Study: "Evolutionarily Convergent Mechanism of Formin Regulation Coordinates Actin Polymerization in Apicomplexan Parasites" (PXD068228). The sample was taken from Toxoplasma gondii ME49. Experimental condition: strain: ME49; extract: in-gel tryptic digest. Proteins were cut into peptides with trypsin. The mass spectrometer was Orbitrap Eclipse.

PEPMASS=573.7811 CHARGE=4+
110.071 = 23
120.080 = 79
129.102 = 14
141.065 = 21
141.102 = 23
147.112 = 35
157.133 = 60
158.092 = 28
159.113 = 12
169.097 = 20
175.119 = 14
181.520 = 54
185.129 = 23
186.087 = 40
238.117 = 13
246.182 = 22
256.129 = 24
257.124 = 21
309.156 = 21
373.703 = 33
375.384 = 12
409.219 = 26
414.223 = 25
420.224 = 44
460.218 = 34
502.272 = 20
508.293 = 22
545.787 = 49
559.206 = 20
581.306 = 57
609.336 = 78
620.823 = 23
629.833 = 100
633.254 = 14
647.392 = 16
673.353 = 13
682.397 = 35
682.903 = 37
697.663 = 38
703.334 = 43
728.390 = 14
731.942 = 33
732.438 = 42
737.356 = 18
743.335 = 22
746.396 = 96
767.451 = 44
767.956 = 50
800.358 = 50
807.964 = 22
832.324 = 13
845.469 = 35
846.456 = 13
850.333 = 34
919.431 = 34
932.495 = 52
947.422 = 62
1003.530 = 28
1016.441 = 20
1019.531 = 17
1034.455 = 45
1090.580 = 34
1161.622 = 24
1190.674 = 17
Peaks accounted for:
imm. H: 110.07
imm. F: 120.08
int PA-CO: 141.10
a2: 157.13
y1-NH3: 158.09
int PA: 169.10
y1: 175.12
b2: 185.13
int SPA: 256.13
y6 2+: 373.70
y3: 409.22
y12 3+: 420.22
y9 2+: 502.27
y4: 508.29
y10 2+: 545.79
y11 2+: 581.31
y5: 609.34
y12-H2O 2+: 620.82
y12 2+: 629.83
y13 2+: 673.35
y20 3+: 703.33
y6-H2O: 728.39
b7: 743.34
y6: 746.40
b8: 800.36
y7: 845.47
a9: 919.43
y8: 932.50
b9: 947.42
y9: 1003.53
b10-H2O: 1016.44
b10: 1034.46
y10: 1090.58
y11: 1161.62
Peptide: ALGDRDDGFSPASASVHTVFSR
Posterior probability: 99%
Modified residues: none
Precursor mass error: +1.0 ppm
Bond coverage: 15 of 21
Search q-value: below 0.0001
Protein: Uncharacterized protein (TGME49_234230, S8EWV4)
Protein positions: 3456-3477
Taxon: Toxoplasma gondii
Neutral mass: 2291.095 Da
Stretches of unproven order: A1-L2, G3-D7, F20-S21